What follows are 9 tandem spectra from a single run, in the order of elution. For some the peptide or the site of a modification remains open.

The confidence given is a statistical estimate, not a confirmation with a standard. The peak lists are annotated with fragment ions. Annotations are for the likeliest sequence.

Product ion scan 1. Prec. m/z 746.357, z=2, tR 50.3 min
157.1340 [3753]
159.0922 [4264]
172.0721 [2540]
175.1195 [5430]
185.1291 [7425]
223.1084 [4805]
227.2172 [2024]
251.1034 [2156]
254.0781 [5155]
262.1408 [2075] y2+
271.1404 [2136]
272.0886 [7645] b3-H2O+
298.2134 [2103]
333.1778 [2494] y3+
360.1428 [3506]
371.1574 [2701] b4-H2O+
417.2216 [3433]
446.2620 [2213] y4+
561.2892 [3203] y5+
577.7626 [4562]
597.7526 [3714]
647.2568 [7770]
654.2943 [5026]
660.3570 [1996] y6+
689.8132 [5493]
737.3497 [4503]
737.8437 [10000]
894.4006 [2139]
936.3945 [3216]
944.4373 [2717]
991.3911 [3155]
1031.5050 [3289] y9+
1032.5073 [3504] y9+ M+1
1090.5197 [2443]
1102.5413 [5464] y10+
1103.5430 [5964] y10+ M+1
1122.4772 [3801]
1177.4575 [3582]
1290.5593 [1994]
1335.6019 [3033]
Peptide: DSSVANEQVDLADK selected as M+1
Chance of being right: 99%

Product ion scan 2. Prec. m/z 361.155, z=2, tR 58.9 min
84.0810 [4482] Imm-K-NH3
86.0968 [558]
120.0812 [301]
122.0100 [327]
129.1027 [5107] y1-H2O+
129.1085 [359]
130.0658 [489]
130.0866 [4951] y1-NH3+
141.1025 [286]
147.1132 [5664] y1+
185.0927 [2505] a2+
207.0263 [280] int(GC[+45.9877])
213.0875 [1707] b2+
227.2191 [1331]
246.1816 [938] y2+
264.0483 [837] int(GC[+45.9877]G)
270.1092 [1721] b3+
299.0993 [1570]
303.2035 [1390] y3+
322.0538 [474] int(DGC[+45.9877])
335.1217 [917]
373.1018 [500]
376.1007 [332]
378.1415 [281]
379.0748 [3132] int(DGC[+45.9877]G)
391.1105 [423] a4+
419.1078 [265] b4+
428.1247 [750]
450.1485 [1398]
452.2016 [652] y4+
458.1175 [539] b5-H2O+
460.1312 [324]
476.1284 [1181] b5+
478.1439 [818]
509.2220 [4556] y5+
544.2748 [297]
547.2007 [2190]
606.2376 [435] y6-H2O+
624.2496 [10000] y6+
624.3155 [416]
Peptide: PDGC[+45.9877]GVK
Chance of being right: 90%

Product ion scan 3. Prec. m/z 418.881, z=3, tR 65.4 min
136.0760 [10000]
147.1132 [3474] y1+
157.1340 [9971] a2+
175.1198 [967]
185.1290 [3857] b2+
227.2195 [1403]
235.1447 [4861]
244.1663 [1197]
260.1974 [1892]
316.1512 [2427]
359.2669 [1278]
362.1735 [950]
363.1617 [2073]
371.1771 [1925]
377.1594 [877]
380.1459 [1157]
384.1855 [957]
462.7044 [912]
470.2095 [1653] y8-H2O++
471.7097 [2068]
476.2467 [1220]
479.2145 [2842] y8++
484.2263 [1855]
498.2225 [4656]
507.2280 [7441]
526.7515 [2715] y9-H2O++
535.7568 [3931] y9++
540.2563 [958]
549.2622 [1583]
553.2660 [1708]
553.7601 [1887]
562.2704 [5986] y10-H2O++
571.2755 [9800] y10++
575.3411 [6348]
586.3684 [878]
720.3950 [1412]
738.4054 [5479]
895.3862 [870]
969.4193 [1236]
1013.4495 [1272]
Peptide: IALTDNSLIEK + a calcium ion in place of two protons (+37.947 Da) (site open)
Chance of being right: 40%
Competing matches: other 60%

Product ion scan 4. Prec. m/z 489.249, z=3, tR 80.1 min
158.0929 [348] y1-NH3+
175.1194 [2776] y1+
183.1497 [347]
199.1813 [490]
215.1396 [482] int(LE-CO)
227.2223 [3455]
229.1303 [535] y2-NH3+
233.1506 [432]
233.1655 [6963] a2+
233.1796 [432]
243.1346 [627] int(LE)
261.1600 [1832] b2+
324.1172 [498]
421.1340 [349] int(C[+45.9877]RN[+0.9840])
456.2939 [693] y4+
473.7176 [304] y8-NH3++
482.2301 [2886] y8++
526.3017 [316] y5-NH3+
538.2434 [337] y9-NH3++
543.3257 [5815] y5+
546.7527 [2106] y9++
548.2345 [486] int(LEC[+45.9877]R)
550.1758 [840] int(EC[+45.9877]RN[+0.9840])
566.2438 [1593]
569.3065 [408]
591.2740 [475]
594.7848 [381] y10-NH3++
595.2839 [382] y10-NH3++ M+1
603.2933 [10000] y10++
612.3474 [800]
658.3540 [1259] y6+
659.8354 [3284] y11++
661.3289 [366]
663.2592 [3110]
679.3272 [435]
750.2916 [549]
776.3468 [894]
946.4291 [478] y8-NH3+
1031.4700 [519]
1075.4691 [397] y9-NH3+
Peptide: FLLEC[+45.9877]RN[+0.9840]SPIAR
Chance of being right: 90%

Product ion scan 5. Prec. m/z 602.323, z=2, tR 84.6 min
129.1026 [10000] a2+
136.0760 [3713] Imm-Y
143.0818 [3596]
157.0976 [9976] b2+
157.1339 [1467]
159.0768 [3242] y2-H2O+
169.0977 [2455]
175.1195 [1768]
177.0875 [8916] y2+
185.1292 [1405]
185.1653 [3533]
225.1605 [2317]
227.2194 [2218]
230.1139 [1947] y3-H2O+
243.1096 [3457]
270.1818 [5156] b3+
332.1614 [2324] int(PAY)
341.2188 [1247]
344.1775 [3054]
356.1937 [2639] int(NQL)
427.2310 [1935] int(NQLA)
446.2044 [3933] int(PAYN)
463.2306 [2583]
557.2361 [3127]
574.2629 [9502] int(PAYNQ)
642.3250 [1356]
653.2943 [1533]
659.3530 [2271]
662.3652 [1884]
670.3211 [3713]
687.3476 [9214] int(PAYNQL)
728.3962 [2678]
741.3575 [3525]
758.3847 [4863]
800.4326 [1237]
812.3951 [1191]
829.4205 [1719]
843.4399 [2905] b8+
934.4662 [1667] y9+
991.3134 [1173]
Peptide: GVLPAYNQLAAS
Chance of being right: 70%
Competing matches: other 30%

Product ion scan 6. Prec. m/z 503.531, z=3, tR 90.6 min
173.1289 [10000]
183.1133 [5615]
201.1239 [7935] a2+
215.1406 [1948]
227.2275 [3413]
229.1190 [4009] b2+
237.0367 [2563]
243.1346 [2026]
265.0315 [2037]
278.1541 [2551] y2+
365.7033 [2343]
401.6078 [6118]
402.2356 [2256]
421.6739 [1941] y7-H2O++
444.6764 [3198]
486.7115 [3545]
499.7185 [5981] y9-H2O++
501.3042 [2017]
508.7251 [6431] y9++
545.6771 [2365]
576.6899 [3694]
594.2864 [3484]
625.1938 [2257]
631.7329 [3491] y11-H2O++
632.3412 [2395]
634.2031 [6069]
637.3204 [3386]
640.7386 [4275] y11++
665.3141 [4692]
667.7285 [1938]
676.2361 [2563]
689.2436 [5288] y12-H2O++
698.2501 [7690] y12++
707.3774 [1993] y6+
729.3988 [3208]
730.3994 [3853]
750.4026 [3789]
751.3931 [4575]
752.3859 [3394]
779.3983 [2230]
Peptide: LDC[+45.9877]DGVDINTTMK + a calcium ion in place of two protons (+37.947 Da) (site open)
Chance of being right: 40%
Competing matches: other 60%

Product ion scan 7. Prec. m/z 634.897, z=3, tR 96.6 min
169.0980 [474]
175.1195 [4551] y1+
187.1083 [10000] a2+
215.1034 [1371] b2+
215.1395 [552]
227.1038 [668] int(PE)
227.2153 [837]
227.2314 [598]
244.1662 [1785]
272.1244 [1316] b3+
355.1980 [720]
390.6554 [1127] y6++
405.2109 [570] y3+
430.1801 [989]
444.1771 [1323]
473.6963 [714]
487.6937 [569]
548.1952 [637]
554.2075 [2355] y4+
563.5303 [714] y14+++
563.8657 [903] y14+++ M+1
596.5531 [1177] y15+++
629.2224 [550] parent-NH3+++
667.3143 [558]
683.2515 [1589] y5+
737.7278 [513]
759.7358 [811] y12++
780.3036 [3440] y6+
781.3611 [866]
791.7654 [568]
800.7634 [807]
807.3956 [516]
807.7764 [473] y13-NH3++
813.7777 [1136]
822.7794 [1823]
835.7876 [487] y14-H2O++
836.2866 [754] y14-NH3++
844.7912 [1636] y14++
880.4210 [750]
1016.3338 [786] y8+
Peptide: DVGLAYTESC[+45.9877]PEC[+45.9877]TER plus a calcium ion in place of two protons (+37.947 Da), site not determined
Chance of being right: 40%
Competing matches: other 60%

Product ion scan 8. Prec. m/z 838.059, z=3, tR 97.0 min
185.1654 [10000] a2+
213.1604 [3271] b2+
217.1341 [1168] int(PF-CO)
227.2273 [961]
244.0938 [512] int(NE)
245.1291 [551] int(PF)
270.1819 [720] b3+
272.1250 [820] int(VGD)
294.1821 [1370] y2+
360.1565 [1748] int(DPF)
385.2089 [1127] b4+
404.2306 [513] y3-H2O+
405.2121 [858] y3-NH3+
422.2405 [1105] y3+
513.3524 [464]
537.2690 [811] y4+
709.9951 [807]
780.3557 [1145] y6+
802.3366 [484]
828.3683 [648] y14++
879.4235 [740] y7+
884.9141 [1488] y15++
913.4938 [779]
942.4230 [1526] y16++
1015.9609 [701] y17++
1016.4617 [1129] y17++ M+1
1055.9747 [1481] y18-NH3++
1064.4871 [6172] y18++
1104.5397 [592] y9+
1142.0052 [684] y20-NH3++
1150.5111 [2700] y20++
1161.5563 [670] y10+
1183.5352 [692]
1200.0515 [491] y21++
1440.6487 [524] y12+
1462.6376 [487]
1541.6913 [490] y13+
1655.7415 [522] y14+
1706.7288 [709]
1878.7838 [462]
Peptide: IVGDPFDLNTEQGPQVNEDQFK + a sodium ion in place of a proton (+21.982 Da) (site open)
Chance of being right: 90%

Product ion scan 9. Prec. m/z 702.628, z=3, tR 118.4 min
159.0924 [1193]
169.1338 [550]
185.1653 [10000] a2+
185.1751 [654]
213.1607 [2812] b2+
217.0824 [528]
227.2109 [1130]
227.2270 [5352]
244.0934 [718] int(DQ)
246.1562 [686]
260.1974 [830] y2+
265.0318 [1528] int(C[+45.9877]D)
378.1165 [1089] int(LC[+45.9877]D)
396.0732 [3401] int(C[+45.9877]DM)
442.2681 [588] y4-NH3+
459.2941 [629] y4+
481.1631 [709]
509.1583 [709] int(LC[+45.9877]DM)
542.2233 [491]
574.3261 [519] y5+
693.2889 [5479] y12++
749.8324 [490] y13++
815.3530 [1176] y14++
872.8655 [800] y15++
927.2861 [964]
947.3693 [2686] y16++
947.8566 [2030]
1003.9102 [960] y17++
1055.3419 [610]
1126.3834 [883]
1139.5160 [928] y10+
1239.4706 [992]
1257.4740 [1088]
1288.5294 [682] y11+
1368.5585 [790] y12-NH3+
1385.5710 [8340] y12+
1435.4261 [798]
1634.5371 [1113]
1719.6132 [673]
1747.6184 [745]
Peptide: VLC[+45.9877]DMIPC[+45.9877]GEEEVDQAIK + a sodium ion in place of a proton (+21.982 Da) (site open)
Chance of being right: 40%
Competing matches: other 60%

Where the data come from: Sampled organism(s): Danio rerio. Peptides were produced with trypsin as the protease. Precursor fragmentation: HCD.